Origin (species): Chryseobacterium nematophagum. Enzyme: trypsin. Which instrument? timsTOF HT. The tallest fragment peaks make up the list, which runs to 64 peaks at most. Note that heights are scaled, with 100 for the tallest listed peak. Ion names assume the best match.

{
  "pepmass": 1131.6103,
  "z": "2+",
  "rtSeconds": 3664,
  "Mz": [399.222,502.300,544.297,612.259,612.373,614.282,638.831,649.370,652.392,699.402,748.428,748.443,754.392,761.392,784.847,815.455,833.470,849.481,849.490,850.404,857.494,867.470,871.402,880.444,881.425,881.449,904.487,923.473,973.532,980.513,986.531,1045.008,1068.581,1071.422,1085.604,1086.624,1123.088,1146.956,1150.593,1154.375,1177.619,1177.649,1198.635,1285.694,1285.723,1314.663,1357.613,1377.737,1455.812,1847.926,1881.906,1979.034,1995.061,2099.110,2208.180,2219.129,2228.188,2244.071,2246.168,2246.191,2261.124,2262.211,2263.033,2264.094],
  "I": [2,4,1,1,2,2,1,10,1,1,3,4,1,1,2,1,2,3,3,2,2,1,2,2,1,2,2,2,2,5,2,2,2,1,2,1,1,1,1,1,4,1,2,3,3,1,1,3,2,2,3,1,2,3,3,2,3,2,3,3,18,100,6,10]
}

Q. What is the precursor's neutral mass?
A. 2261.206 Da, which is the difference m/z − 1.00728 multiplied by 2.

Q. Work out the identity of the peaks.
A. y4 at 502.300, b6 at 612.373, y5 at 649.370, b7 at 699.402, y6 at 748.428, y7 at 849.481, b8-H2O at 867.470, b9 at 986.531, b10-NH3 at 1068.581, b10 at 1085.604, precursor-NH3²⁺ at 1123.088, y10 at 1177.619, b12 at 1314.663, y12 at 1377.737, y16-H2O at 1847.926, y17 at 1979.034, b19-NH3 at 2099.110, precursor at 2262.211

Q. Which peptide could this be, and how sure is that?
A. LGLITNSWTVNDVTVFNQLK
Certainty: 99%

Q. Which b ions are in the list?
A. b6, b7, b9, b10 and b12.